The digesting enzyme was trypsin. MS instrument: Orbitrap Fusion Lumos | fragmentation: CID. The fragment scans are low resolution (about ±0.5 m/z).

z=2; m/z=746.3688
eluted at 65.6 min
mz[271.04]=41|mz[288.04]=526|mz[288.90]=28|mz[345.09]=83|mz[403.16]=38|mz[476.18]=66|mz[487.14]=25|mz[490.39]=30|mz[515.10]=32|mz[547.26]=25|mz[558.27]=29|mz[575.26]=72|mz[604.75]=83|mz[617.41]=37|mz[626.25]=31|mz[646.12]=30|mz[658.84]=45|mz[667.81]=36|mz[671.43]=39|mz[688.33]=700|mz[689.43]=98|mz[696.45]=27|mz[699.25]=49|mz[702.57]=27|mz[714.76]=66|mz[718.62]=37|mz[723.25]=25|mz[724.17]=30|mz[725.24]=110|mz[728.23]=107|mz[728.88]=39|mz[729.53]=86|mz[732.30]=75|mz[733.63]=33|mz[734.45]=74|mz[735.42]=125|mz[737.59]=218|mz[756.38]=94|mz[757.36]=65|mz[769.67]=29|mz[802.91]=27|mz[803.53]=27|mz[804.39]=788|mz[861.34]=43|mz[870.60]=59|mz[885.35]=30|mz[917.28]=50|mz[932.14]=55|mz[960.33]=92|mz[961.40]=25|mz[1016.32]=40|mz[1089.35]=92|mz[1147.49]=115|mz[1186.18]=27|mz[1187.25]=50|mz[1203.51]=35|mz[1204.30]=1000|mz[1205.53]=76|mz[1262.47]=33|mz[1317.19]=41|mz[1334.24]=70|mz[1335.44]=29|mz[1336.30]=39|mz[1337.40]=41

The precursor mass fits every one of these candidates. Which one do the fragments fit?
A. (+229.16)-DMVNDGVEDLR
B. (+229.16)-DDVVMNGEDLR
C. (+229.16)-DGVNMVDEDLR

(+229.16)-DMVNDGVEDLR, option A. Matching b and y ions: 16 for A, 9 for B and 8 for C.

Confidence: almost certain
Fragment assignments: 271.04 y2-17 | 288.04 y2 | 345.09 b1 | 403.16 y3 | 476.18 b2 | 515.10 y4-17 | 547.26 a3 | 575.26 b3 | 688.33 y6 | 737.59 precursor-18(2+) | 804.39 b5 | 861.34 b6 | 917.28 y8 | 960.33 b7 | 961.40 b7+i | 1016.32 y9 | 1089.35 b8 | 1147.49 y10 | 1204.30 b9